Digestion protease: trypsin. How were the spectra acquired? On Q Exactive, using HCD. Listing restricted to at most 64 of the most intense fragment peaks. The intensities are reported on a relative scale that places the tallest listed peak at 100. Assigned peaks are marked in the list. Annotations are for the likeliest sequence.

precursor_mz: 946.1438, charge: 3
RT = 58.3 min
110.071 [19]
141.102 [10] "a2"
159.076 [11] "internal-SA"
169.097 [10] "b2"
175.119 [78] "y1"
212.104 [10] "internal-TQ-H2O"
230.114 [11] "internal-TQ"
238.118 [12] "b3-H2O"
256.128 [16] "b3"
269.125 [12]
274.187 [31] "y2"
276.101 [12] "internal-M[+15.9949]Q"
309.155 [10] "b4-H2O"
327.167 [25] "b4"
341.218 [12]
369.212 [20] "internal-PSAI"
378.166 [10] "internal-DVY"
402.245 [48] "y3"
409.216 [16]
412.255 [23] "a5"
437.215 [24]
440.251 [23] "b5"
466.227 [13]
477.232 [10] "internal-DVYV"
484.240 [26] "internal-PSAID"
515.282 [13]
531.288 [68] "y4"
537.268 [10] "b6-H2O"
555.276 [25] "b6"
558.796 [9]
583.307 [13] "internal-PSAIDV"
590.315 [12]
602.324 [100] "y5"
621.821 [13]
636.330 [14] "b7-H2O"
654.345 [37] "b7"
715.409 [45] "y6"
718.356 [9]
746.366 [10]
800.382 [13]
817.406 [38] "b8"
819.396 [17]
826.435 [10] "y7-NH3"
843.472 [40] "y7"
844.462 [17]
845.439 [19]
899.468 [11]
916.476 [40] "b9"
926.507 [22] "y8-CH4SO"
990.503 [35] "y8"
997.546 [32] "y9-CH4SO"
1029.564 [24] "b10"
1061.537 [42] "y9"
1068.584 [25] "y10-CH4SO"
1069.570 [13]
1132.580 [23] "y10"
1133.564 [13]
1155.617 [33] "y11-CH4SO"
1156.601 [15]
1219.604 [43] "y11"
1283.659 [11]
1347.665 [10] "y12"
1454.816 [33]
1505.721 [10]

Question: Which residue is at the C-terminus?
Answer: R = arginine.

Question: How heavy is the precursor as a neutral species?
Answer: 2835.410 Da; that is (m/z − 1.00728) times 3.

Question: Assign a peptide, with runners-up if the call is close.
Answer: APSAIDVYVISSGAGTQSAAM[+15.9949]QLAEQVR
Est. probability: 99%
Runners-up: none found

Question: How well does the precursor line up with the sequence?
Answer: Error in ppm: +0.8 (calculated m/z 946.1430).

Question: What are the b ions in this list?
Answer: b2, b3, b4, b5, b6, b7, b8, b9 and b10.